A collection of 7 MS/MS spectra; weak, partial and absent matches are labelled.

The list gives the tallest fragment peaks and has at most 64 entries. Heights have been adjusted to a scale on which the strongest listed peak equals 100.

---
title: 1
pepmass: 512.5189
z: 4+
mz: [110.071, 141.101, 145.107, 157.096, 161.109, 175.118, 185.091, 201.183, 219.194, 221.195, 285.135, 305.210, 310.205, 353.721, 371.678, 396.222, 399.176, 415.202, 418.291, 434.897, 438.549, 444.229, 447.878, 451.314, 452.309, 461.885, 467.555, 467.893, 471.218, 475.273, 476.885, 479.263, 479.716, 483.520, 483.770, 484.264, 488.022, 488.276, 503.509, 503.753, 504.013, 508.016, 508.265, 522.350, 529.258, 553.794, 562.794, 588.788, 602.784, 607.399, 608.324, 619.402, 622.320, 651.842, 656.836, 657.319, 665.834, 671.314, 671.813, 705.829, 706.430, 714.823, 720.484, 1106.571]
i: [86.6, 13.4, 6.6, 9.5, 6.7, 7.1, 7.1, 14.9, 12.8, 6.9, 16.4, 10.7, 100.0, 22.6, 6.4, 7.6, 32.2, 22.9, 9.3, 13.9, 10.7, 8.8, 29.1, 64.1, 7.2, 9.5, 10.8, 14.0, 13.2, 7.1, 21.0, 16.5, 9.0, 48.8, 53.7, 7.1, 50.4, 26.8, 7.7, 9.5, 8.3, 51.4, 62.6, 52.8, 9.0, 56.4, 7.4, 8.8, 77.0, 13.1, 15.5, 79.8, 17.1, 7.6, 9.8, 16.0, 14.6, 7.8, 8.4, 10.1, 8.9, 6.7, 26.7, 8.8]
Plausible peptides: {"(itraq8)-NRS(ph)FSVEHSPAK(itraq8)": "90%", "(itraq8)-NRSFS(ph)VEHSPAK(itraq8)": "5%"}
Molecular formula: C72[13C]14H140N25[15N]2O28P
Source protein: PNPLA domain-containing protein (PTTT1_LOCUS23013, A0A8J9S6D1)
Fragment ions (first sequence): y1 = 451.314 | y2 = 522.350 | y3 = 619.402 | y3^2+ = 310.205 | y4 = 706.430 | y4^2+ = 353.721 | b3^2+ = 371.678 | b7^2+ = 602.784 | b8^2+ = 671.314 | b8^3+ = 447.878 | b9^2+ = 714.823 | b9^3+ = 476.885 | b4-H3PO4^2+ = 396.222 | b5-H2O^2+ = 479.716 | b6-H2O^2+ = 529.258 | b7-H3PO4 = 1106.571 | b7-H3PO4^2+ = 553.794 | b8-H3PO4^2+ = 622.320 | b9-H3PO4^2+ = 665.834 | b9-H2O^2+ = 705.829 | p-H3PO4^4+ = 488.022 | p-H2O^4+ = 508.016 | p-NH3^4+ = 508.265 | int(SP-CO) = 157.096 | int(SP) = 185.091 | imm. H = 110.071 | whole tag = 305.210 | p-H3PO4^4+ M+1 = 488.276 | b8^2+ M+1 = 671.813

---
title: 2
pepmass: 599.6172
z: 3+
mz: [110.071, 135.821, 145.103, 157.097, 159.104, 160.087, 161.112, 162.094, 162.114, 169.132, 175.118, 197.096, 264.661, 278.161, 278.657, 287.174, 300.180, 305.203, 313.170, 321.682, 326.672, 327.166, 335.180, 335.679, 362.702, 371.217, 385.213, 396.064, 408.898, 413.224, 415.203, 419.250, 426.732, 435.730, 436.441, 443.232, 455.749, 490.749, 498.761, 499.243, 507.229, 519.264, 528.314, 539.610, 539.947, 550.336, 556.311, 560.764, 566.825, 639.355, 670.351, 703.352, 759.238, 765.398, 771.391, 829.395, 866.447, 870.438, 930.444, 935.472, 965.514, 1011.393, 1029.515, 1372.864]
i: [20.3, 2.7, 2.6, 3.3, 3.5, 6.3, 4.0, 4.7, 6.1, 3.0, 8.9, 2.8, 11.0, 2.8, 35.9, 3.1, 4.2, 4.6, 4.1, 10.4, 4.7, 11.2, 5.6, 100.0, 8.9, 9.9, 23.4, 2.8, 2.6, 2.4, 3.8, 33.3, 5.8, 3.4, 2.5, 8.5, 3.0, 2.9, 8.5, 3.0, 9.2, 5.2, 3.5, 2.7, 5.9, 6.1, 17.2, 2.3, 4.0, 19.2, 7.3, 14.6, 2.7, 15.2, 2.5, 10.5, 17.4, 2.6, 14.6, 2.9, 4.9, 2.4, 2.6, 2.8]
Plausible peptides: {"(itraq8)-NHNVTGS(ph)PVAM(ox)NR": "95%"}
Molecular formula: C63[13C]7H118N24[15N]O26PS
Source protein: Chromosome segregation in meiosis protein 3 domain-containing protein (PTTT1_LOCUS7711, A0A8J9X0J3)
Fragment ions: y1 = 175.118 | y4 = 507.229 | y6 = 703.352 | b1 = 419.250 | b2 = 556.311 | b2^2+ = 278.657 | b3 = 670.351 | b3^2+ = 335.679 | b4^2+ = 385.213 | b5^2+ = 435.730 | y4-CH4SO = 443.232 | y6-CH4SO = 639.355 | y8-H3PO4 = 829.395 | y8-H3PO4^2+ = 415.203 | y9-H3PO4 = 930.444 | y9-NH3 = 1011.393 | y10-H3PO4 = 1029.515 | b3-H2O^2+ = 326.672 | b3-NH3^2+ = 327.166 | b5-H2O^2+ = 426.732 | b7-H3PO4^2+ = 498.761 | a2 = 528.314 | imm. H = 110.071

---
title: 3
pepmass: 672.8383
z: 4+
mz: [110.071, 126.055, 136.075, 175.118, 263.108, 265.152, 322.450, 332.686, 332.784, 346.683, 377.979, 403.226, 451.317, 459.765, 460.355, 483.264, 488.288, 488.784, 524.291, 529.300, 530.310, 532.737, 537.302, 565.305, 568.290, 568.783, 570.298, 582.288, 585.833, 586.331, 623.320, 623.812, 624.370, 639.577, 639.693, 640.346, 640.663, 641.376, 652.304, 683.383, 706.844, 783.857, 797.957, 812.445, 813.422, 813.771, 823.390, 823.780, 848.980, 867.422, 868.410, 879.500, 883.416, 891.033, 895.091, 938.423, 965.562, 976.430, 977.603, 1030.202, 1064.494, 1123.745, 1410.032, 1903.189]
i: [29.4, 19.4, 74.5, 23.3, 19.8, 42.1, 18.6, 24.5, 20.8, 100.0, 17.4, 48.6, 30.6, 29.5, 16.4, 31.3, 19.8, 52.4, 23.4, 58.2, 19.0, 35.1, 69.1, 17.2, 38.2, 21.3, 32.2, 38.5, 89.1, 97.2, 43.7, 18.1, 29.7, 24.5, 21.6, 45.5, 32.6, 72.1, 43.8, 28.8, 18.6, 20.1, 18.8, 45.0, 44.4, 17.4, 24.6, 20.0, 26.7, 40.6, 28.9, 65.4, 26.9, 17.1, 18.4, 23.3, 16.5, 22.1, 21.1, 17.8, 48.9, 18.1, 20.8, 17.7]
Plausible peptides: {"(itraq8)-TMTNDAGS(ph)VASVPPPPVISGGPPR": "75%", "(itraq8)-TMT(ph)NDAGSVASVPPPPVISGGPPR": "5%", "(itraq8)-TMTNDAGSVAS(ph)VPPPPVISGGPPR": "5%"}
Source protein: EH domain-containing protein (PTTT1_LOCUS121, A0A8J9RY42)
Fragment ions (first sequence): y1 = 175.118 | y5 = 483.264 | y6 = 570.298 | y7 = 683.383 | y9 = 879.500 | y10^2+ = 488.784 | y12^2+ = 585.833 | b2 = 537.302 | b5 = 867.422 | b8-H3PO4 = 1064.494 | int(PPPPV) = 488.288 | y12^2+ M+1 = 586.331

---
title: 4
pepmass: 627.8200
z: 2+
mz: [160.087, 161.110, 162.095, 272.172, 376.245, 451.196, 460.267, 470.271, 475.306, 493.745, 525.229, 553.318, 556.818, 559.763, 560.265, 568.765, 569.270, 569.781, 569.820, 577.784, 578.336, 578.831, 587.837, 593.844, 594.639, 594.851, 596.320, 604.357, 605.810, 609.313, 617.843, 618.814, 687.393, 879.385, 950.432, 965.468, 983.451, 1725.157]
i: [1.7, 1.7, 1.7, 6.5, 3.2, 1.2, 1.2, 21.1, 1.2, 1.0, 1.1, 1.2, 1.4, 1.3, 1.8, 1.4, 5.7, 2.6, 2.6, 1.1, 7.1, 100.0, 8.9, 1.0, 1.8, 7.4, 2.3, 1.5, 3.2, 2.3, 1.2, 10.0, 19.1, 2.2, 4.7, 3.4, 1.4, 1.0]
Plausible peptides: {"(itraq8)-AVET(ph)PTPR": "95%"}
Molecular formula: C44[13C]7H88N14[15N]O19P
Source protein: CRC domain-containing protein (PHATRDRAFT_42794, B7FPK1)
Fragment ions: y2 = 272.172 | y4 = 470.271 | y7 = 879.385 | b1 = 376.245 | b2 = 475.306 | b3 = 604.357 | b6 = 983.451 | y5-H3PO4 = 553.318 | b4-H3PO4 = 687.393 | b6-H2O = 965.468 | p-H3PO4^2+ = 578.831 | p-H2O^2+ = 618.814

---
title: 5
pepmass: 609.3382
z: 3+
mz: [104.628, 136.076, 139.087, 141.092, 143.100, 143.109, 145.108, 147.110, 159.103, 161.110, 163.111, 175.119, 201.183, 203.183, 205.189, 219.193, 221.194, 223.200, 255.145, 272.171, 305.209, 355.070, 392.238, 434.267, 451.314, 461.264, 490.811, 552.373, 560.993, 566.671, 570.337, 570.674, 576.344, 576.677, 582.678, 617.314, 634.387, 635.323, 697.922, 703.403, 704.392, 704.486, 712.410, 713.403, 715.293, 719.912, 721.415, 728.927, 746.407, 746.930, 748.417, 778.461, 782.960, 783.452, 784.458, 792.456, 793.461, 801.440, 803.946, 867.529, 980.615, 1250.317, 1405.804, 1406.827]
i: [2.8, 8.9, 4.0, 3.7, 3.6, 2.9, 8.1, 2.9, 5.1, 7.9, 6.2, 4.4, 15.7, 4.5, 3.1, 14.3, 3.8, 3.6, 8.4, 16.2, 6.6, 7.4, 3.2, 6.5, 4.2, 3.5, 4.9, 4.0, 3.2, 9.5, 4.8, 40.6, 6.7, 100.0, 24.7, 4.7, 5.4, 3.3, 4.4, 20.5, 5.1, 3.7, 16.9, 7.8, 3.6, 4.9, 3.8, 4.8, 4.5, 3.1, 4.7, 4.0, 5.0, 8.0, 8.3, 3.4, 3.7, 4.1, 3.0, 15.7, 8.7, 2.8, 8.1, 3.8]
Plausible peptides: {"(itraq8)-SS(ph)SSLLYK(itraq8)PR": "80%", "(itraq8)-S(ph)SSSLLYK(itraq8)PR": "10%", "(itraq8)-SSS(ph)SLLYK(itraq8)PR": "5%"}
Source protein: Uncharacterized protein (PHATRDRAFT_48657, B7G810)
Fragment ions (first sequence): y1 = 175.119 | y2 = 272.171 | y3 = 704.486 | y4 = 867.529 | y4^2+ = 434.267 | y5 = 980.615 | y5^2+ = 490.811 | y8^2+ = 634.387 | b1 = 392.238 | y2-NH3 = 255.145 | b2-H3PO4 = 461.264 | b4-H3PO4 = 635.323 | b4-H2O = 715.293 | b5-H3PO4 = 748.417 | b8-H3PO4^2+ = 728.927 | p-H3PO4^3+ = 576.677 | imm. Y = 136.076 | whole tag = 305.209

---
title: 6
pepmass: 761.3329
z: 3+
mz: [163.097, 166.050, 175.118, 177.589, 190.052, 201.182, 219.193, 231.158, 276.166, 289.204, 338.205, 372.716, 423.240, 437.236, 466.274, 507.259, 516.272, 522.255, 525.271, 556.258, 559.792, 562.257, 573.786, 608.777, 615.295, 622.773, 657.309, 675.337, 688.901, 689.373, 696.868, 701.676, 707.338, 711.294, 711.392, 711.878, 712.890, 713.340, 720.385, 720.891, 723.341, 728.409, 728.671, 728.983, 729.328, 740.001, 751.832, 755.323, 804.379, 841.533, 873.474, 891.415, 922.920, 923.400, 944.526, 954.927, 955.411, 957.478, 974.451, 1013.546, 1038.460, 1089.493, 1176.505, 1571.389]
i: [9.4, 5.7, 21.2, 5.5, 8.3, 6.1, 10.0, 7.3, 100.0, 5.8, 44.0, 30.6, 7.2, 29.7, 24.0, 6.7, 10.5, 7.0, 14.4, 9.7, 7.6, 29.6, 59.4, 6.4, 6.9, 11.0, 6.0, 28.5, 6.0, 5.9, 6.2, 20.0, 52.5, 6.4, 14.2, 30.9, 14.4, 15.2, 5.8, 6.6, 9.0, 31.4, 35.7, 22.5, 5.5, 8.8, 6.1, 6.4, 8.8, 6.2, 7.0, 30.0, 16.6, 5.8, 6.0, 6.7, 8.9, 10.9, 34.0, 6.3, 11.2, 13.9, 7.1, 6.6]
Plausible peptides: {"(itraq8)-RVDS(ph)EASDM(ox)SELGNDTR": "99%"}
Molecular formula: C79[13C]7H145N27[15N]O40PS
Fragment ions: y1 = 175.118 | y2 = 276.166 | y5 = 562.257 | y6 = 675.337 | y7 = 804.379 | y8 = 891.415 | y9 = 1038.460 | b1^2+ = 231.158 | b3^2+ = 338.205 | b8^2+ = 622.773 | y9-CH4SO = 974.451 | y11-CH4SO = 1176.505 | b4-H3PO4^2+ = 372.716 | b5-H3PO4 = 873.474 | b5-H3PO4^2+ = 437.236 | b6-H3PO4 = 944.526 | b7-H3PO4^2+ = 516.272 | b7-H2O^2+ = 556.258 | b8-H3PO4^2+ = 573.786 | b15-H3PO4^2+ = 954.927 | p-H3PO4^3+ = 728.671 | p-CH4SO^3+ = 740.001 | p-H2O^3+ = 755.323

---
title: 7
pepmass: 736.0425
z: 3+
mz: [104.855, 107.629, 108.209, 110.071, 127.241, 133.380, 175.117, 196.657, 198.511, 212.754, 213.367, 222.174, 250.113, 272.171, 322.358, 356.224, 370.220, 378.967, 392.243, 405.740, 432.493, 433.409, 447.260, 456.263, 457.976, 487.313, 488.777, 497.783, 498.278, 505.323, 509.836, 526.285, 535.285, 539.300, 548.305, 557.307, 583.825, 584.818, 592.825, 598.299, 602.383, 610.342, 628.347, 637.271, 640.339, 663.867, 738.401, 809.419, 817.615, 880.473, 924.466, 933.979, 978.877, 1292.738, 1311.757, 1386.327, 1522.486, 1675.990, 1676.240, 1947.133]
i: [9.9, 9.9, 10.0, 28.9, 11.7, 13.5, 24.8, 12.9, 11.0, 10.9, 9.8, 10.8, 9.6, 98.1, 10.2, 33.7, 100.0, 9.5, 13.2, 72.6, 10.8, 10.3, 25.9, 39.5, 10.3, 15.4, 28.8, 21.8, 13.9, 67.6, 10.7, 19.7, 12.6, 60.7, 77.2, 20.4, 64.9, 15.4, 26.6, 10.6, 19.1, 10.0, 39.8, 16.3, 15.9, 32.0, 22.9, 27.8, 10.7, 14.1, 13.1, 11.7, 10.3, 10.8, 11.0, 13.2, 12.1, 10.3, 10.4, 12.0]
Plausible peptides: {"(itraq8)-SLPHATTTAAAAATPTS(ph)PR": "95%"}
Molecular formula: C84[13C]7H153N27[15N]O33P
Source protein: C3H1-type domain-containing protein (PTTT1_LOCUS10496, A0A8J9SYA5)
Fragment ions: y1 = 175.117 | y2 = 272.171 | y5 = 637.271 | b1 = 392.243 | b2 = 505.323 | b3 = 602.383 | b4^2+ = 370.220 | b5^2+ = 405.740 | b6^2+ = 456.263 | b8^2+ = 557.307 | b9^2+ = 592.825 | b10^2+ = 628.347 | b11^2+ = 663.867 | y5-H3PO4 = 539.300 | y6-H3PO4 = 640.339 | y10-H3PO4 = 924.466 | b2-H2O = 487.313 | b6-H2O^2+ = 447.260 | b7-H2O^2+ = 497.783 | b8-H2O^2+ = 548.305 | b9-H2O^2+ = 583.825 | imm. H = 110.071

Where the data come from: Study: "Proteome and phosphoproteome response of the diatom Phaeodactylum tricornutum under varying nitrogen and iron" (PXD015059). Origin (species): Phaeodactylum tricornutum. Proteolysis was carried out with trypsin. Data acquired on LTQ Orbitrap Velos.